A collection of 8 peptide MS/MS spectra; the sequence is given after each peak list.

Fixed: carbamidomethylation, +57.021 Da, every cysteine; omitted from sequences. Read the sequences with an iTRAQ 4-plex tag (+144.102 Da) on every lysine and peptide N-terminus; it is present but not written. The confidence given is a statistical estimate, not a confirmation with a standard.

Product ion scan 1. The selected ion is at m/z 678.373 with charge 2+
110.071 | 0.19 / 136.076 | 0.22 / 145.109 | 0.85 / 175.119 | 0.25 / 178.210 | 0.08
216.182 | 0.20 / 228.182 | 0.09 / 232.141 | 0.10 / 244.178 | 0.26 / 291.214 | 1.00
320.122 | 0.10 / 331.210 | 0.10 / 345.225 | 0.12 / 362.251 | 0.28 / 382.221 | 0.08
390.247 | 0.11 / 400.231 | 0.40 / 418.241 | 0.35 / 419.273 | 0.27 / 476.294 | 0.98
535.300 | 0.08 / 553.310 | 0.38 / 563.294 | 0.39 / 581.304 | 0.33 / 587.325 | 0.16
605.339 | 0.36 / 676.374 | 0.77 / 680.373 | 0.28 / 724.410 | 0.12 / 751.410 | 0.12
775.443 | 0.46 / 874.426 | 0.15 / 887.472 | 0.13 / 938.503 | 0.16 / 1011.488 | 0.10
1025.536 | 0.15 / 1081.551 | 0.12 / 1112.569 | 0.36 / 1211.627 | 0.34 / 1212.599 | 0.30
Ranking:
1. VSSYVAEGGAK, probability 0.99
Molecular formula: C54[13C]6H98N14[15N]2O19
Bond coverage: 10 of 10
Protein: Aldehyde dehydrogenase family 16 member A1 (Aldh16a1, Q571I9)
What each peak is: y1 (291.214), y2 (362.251), y3 (419.273), y4 (476.294), y5 (605.339), y6 (676.374), y7 (775.443), y8 (938.503), y9 (1025.536), y10 (1112.569), b1 (244.178), b2 (331.210), b3 (418.241), b4 (581.304), b5 (680.373), b6 (751.410), y2-NH3 (345.225), y5-H2O (587.325), b3-H2O (400.231), b4-H2O (563.294), a1 (216.182), a3 (390.247), a4 (553.310), Y immonium (136.076), whole tag (145.109)

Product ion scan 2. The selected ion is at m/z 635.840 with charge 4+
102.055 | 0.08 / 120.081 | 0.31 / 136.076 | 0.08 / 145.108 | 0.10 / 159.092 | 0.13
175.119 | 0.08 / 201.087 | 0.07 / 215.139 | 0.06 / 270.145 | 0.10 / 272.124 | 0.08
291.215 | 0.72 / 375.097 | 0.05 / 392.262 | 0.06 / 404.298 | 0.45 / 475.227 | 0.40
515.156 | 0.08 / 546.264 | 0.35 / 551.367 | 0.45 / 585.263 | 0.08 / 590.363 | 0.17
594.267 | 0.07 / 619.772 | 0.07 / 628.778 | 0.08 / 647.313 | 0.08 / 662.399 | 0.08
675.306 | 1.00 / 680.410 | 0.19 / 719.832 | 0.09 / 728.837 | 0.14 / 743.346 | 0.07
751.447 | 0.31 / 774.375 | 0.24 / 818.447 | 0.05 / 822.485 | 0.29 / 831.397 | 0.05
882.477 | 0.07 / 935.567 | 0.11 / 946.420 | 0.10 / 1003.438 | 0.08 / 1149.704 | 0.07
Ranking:
1. SQDAEVGDGTTSVTLLAAEFLK, probability 0.99
Molecular formula: C105[13C]6H182N26[15N]2O39
Bond coverage: 15 of 21
Protein: T-complex protein 1 subunit eta (Cct7, P80313)
What each peak is: y1 (291.215), y2 (404.298), y3 (551.367), y4 (680.410), y5 (751.447), y6 (822.485), y7 (935.567), y9 (1149.704), b3 (475.227), b4 (546.264), b5 (675.306), b6 (774.375), b7 (831.397), b8 (946.420), b9 (1003.438), y4-H2O (662.399), a5 (647.313), AE internal (201.087), TL internal (215.139), VGD internal (272.124), E immonium (102.055), F immonium (120.081), whole tag (145.108)

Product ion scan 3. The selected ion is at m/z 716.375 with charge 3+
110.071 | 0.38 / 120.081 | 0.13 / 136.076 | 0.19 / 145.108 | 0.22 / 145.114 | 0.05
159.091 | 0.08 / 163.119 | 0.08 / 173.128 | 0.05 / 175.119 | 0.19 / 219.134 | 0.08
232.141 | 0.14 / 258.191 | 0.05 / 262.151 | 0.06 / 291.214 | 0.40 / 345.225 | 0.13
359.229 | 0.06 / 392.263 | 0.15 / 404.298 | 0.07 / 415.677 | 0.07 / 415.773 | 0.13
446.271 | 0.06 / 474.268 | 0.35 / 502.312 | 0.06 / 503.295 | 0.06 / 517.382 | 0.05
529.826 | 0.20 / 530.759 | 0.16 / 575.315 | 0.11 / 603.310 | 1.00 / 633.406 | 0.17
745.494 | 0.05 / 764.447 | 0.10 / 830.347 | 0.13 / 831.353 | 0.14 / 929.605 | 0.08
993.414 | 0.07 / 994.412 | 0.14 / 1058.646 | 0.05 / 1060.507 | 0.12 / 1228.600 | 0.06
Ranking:
1. RHCSLFDVSHMLQTK, probability 0.90
Molecular formula: C87[13C]6H151N27[15N]2O25S2
Bond coverage: 5 of 14
Protein: Aminomethyltransferase, mitochondrial (Amt, Q8CFA2)
What each peak is: y1 (291.214), y2 (392.263), y4 (633.406), y5 (764.447), b7 (1060.507), b7++ (530.759), y3-H2O (502.312), y3-NH3 (503.295), b9-H2O (1228.600), H immonium (110.071), F immonium (120.081), whole tag (145.108)

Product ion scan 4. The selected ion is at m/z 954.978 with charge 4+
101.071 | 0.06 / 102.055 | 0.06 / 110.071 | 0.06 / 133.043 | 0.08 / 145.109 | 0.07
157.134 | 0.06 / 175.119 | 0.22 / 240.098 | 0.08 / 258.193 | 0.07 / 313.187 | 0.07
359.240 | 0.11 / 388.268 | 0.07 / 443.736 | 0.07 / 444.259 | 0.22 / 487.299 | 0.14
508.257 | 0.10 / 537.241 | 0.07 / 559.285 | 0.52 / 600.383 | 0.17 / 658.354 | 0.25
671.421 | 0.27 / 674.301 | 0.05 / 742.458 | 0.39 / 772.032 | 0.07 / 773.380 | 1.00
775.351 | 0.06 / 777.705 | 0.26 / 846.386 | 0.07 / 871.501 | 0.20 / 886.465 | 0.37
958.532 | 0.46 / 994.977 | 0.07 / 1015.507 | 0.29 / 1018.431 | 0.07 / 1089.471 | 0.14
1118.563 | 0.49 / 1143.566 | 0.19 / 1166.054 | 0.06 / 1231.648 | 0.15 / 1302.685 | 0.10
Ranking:
1. LADDVDLEQVANETHGHVGADLAALCSEAALQAIR, probability 0.99
Molecular formula: C158[13C]3H262N47[15N]O57S
Bond coverage: 21 of 34
Protein: Transitional endoplasmic reticulum ATPase (Vcp, Q01853)
What each peak is: y1 (175.119), y3 (359.240), y4 (487.299), y5 (600.383), y6 (671.421), y7 (742.458), y8 (871.501), y9 (958.532), y10 (1118.563), y11 (1231.648), y12 (1302.685), b1 (258.193), b3 (444.259), b4 (559.285), b5 (658.354), b6 (773.380), b7 (886.465), b8 (1015.507), b9 (1143.566), b17++ (994.977), b21++ (1166.054), b21+++ (777.705), ALQ internal (313.187), Q immonium (101.071), E immonium (102.055), H immonium (110.071), C(cam) immonium (133.043), whole tag (145.109)

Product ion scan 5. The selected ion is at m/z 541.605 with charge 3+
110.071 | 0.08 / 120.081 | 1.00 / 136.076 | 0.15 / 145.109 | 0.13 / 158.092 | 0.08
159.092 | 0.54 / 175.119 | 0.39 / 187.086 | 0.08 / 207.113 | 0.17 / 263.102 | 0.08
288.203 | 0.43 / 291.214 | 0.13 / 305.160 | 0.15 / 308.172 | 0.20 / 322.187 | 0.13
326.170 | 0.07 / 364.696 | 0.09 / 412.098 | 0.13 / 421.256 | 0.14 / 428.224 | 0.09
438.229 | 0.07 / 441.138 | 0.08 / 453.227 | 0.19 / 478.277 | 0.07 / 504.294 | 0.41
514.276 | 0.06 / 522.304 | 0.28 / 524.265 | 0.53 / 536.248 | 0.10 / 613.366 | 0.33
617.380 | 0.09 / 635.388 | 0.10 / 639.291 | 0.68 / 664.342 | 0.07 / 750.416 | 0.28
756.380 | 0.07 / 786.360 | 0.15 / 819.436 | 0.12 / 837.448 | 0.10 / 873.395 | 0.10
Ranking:
1. YLTLDSFDAMFR, probability 0.99
Molecular formula: C72[13C]3H111N16[15N]O21S
Bond coverage: 11 of 11
Protein: Cytoplasmic FMR1-interacting protein 1 (Cyfip1, Q7TMB8)
What each peak is: y1 (175.119), y2 (322.187), y3 (453.227), y4 (524.265), y5 (639.291), y6 (786.360), y7 (873.395), b1 (308.172), b2 (421.256), b3 (522.304), b4 (635.388), b5 (750.416), b6 (837.448), y1-NH3 (158.092), y2-NH3 (305.160), b3-H2O (504.294), b4-H2O (617.380), b6-H2O (819.436), FD internal (263.102), F immonium (120.081), Y immonium (136.076), whole tag (145.109)

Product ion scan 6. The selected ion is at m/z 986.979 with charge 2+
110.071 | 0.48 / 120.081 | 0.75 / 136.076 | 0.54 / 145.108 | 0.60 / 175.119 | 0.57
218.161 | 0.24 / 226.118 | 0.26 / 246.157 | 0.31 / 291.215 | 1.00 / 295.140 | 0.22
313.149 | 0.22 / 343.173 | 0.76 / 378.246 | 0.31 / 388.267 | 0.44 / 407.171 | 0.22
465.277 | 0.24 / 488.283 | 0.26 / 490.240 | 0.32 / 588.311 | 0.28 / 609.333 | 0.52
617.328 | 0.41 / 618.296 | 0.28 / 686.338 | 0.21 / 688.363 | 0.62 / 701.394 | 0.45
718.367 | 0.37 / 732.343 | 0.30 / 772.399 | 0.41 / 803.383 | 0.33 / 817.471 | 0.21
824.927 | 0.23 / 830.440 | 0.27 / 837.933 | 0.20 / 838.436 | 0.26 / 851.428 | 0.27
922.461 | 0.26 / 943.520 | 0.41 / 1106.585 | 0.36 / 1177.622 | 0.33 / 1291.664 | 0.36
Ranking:
1. M(+15.99)DFQNAYIELGGLGER, probability 0.99
Molecular formula: C83[13C]3H133N22[15N]O28S
Bond coverage: 9 of 15
Protein: Sodium/potassium-transporting ATPase subunit alpha-4 (Atp1a4, Q9WV27)
What each peak is: y1 (175.119), y6 (588.311), y7 (701.394), y8 (830.440), y9 (943.520), y10 (1106.585), y11 (1177.622), y12 (1291.664), b2 (407.171), y3-H2O (343.173), b3-CH4SO (490.240), b4-CH4SO (618.296), b5-CH4SO (732.343), b6-CH4SO (803.383), F immonium (120.081), Y immonium (136.076), whole tag (145.108)

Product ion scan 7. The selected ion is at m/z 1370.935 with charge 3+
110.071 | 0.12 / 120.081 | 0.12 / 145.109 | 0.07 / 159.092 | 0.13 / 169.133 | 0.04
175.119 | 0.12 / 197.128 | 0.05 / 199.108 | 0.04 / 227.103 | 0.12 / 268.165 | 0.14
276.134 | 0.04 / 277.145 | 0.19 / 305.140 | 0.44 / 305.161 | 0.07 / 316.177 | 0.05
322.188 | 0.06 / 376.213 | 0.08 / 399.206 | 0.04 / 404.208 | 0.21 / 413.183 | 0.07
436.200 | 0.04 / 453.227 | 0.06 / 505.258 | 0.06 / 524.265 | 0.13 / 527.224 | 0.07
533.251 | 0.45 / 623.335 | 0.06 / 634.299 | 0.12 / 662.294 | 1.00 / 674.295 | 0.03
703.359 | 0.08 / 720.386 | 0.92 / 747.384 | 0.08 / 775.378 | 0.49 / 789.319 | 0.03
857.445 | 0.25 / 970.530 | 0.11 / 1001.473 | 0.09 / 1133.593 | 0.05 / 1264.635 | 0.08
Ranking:
1. CVEELPEWNFDGSSTFQSEGSNSDMYLHPVAMFR, probability 0.90
Molecular formula: C177[13C]3H260N45[15N]O59S3
Bond coverage: 16 of 33
Protein: Glutamine synthetase (Glul, P15105)
What each peak is: y1 (175.119), y2 (322.188), y3 (453.227), y4 (524.265), y5 (623.335), y6 (720.386), y7 (857.445), y8 (970.530), y9 (1133.593), y10 (1264.635), b1 (305.140), b2 (404.208), b3 (533.251), b4 (662.294), b5 (775.378), b7 (1001.473), y2-NH3 (305.161), y3-NH3 (436.200), y6-NH3 (703.359), a1 (277.145), a2 (376.213), a3 (505.258), a4 (634.299), a5 (747.384), PV-CO internal (169.133), PV internal (197.128), PE-CO internal (199.108), PE internal (227.103), PVA internal (268.165), FQ internal (276.134), PVAM internal (399.206), PEW internal (413.183), PEWN internal (527.224), PEWNF internal (674.295), PEWNFD internal (789.319), H immonium (110.071), F immonium (120.081), W immonium (159.092), whole tag (145.109)

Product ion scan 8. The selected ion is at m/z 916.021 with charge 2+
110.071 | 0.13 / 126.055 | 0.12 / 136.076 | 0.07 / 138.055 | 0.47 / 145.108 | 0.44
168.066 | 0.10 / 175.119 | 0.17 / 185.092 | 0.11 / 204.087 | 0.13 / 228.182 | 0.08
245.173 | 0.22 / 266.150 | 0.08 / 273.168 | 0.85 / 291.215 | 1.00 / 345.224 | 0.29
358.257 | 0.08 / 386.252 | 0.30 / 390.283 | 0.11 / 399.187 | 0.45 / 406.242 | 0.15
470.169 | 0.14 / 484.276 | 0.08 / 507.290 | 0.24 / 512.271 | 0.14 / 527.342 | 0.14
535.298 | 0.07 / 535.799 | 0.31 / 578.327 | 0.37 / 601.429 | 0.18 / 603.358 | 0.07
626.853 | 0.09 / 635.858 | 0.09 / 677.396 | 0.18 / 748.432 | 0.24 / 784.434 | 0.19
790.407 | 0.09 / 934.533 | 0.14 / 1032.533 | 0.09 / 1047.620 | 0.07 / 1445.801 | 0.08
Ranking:
1. QLPSVDISVAVATDK, probability 0.99
Molecular formula: C75[13C]6H139N19[15N]2O26
Bond coverage: 10 of 14
Protein: Pyruvate dehydrogenase protein X component, mitochondrial (Pdhx, Q8BKZ9)
What each peak is: y1 (291.215), y2 (406.242), y3 (507.290), y4 (578.327), y5 (677.396), y6 (748.432), y8 (934.533), y9 (1047.620), y13 (1445.801), b1 (273.168), b2 (386.252), b6 (784.434), a1 (245.173), a2 (358.257), PS internal (185.092), PSVD internal (399.187), PSVDI internal (512.271), whole tag (145.108)

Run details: Organism of origin: Mus musculus. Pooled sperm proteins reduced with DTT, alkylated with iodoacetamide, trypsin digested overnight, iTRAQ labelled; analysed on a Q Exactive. Recorded for this sample: material: sperm; itraq mix: Cmtm4 knockout and wild type. Digested with trypsin. For these measurements the instrument was Q Exactive.